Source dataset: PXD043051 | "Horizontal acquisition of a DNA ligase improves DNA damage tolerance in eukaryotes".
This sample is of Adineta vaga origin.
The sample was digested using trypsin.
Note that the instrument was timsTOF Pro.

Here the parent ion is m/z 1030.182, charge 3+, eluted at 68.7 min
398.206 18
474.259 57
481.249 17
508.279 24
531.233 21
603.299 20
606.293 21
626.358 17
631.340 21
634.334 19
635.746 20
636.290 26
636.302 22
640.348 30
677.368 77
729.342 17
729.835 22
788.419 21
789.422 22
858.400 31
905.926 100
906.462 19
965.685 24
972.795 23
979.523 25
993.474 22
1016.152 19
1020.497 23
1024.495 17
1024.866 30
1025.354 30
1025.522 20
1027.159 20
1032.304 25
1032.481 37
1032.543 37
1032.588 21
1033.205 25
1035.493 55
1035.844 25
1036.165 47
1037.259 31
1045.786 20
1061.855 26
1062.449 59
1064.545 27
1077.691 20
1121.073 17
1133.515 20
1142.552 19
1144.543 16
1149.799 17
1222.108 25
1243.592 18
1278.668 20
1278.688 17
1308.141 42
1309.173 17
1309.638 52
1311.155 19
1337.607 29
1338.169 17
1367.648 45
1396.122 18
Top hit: K(+57.02)IGYASQGVAFVPISGWHGDNMIEPTEK
Confidence: 0.35
Not ruled out: something unlisted 0.65
Measured neutral mass: 3087.524 Da
Annotated peaks: 474.259 is y4 | 603.299 is y5 | 631.340 is b12-NH3++ | 677.368 is b6 | 788.419 is b15++ | 905.926 is y16++ | 1020.497 is y18-NH3++ | 1024.495 is precursor-NH3+++ | 1032.543 is b10 | 1064.545 is b20++ | 1133.515 is y10 | 1142.552 is y21++ | 1278.688 is b12 | 1308.141 is b24++